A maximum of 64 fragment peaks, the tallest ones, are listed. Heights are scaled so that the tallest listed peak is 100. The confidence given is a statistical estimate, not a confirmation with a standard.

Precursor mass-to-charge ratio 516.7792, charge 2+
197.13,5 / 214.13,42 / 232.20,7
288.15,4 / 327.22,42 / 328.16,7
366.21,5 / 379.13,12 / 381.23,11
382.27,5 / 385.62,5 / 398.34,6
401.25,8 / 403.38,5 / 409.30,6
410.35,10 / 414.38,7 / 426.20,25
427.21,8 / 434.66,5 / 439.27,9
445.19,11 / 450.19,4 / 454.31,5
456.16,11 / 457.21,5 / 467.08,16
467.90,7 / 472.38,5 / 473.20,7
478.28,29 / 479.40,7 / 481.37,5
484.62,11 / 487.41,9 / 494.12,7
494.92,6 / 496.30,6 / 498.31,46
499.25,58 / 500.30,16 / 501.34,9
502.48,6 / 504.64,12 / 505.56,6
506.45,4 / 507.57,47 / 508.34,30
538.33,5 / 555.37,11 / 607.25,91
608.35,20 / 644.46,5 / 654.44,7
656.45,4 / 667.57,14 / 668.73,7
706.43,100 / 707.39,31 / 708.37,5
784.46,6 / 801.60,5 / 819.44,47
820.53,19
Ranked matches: {"VNIVEVM[+15.9949]GR": "99%"}
Elemental formula: C43H77N13O14S | Calculated mass: 1031.5434 Da | Share of listed intensity explained: 58% | Bond coverage: 6 of 8 | From protein: ATP-dependent 6-phosphofructokinase (pfkA, Q180P4) | Organism: Clostridioides difficile | Neutral mass: 1031.544 Da
Interpreted peaks:
197.13,5 = b2-NH3 / 214.13,42 = b2 / 232.20,7 = y2
288.15,4 = n/a / 327.22,42 = b3 / 328.16,7 = n/a
366.21,5 = n/a / 379.13,12 = y3 / 381.23,11 = n/a
382.27,5 = n/a / 385.62,5 = n/a / 398.34,6 = n/a
401.25,8 = n/a / 403.38,5 = n/a / 409.30,6 = b4-NH3
410.35,10 = y7++ / 414.38,7 = n/a / 426.20,25 = b4
427.21,8 = b4 iso1 / 434.66,5 = n/a / 439.27,9 = n/a
445.19,11 = n/a / 450.19,4 = n/a / 454.31,5 = n/a
456.16,11 = n/a / 457.21,5 = n/a / 467.08,16 = n/a
467.90,7 = n/a / 472.38,5 = n/a / 473.20,7 = n/a
478.28,29 = y4 / 479.40,7 = y4 iso1 / 481.37,5 = n/a
484.62,11 = n/a / 487.41,9 = n/a / 494.12,7 = n/a
494.92,6 = n/a / 496.30,6 = n/a / 498.31,46 = n/a
499.25,58 = n/a / 500.30,16 = n/a / 501.34,9 = n/a
502.48,6 = n/a / 504.64,12 = n/a / 505.56,6 = n/a
506.45,4 = n/a / 507.57,47 = prec-H2O++ / 508.34,30 = n/a
538.33,5 = b5-NH3 / 555.37,11 = b5 / 607.25,91 = y5
608.35,20 = y5 iso1 / 644.46,5 = n/a / 654.44,7 = b6
656.45,4 = n/a / 667.57,14 = n/a / 668.73,7 = n/a
706.43,100 = y6 / 707.39,31 = y6 iso1 / 708.37,5 = n/a
784.46,6 = b7-NH3 / 801.60,5 = n/a / 819.44,47 = y7
820.53,19 = y7 iso1

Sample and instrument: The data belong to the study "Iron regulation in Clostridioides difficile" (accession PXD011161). Source organism: Clostridioides difficile 050-P50-2011. Experimental condition: material: cells (cytoplasmic proteome); genotype: wild type; treatment: low iron; dose: 0.2 µM iron; time: exponential growth phase; medium: Clostridium difficile minimal medium (CDMM). Peptides were produced with trypsin as the protease. Fragmentation: CID; instrument: LTQ Orbitrap Elite. Fragment m/z values are accurate only to about 0.5.